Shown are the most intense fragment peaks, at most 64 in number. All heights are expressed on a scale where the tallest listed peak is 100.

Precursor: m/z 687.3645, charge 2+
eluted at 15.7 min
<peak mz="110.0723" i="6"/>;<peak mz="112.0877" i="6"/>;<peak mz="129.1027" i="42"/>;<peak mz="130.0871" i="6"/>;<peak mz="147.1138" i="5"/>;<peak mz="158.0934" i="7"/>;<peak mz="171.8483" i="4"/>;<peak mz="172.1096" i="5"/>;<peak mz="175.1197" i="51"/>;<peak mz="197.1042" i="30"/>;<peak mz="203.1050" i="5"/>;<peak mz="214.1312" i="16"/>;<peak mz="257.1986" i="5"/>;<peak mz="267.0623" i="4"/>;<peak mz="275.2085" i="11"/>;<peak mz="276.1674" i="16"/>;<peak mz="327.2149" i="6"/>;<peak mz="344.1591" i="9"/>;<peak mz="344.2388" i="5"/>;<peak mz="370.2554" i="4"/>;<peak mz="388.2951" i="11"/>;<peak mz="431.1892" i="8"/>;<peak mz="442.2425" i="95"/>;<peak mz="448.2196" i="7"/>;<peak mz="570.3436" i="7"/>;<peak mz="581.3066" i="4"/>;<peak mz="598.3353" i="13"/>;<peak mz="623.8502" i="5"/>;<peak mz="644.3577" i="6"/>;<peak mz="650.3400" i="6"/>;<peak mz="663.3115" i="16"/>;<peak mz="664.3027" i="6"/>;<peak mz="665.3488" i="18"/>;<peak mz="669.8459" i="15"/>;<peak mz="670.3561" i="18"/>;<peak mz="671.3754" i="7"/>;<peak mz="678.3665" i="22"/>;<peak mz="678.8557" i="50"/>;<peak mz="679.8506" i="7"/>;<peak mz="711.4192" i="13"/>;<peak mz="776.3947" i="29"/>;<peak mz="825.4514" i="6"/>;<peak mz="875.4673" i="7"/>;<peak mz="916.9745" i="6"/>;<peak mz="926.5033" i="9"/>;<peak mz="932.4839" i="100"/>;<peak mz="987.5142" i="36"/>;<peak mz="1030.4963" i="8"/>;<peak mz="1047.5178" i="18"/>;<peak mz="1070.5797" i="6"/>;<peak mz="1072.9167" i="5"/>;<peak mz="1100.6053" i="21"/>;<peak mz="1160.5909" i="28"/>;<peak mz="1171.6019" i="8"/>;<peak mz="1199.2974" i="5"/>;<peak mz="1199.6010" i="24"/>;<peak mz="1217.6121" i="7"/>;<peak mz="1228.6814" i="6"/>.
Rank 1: GRLDGVINTSGER (99%)
Modified residues: none | Chemical formula: C55H96N20O21 | Intensity explained: 66% | Backbone bonds with an ion: 10 of 12 | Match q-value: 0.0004 | Observed mass: 1372.714 Da | Cleavage: one end was not made by the enzyme | Order not fixed by the main ion series: G1-R2, S10-G11
Fragment matches: 175.1197 (y1), 448.2196 (y4), 663.3115 (y6), 776.3947 (y7), 875.4673 (y8), 932.4839 (y9), 1047.5178 (y10), 1160.5909 (y11), 214.1312 (b2), 327.2149 (b3), 442.2425 (b4), 598.3353 (b6), 711.4192 (b7), 825.4514 (b8), 926.5033 (b9), 1070.5797 (b11), 1199.6010 (b12), 158.0934 (y1-NH3), 344.1591 (y3-NH3), 431.1892 (y4-NH3), 1030.4963 (y10-NH3), 650.3400 (y12-NH3(2+)), 197.1042 (b2-NH3), 581.3066 (b6-NH3), 570.3436 (a6), 678.3665 (precursor-H2O(2+)), 678.8557 (precursor-NH3(2+)), 112.0877 (immonium R-NH3)

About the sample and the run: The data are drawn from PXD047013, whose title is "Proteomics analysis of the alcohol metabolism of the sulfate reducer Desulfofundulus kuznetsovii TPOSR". The sample under study is from Desulfofundulus sp. TPOSR. Digestion enzyme: trypsin. Instrument: Orbitrap Exploris 480, HCD.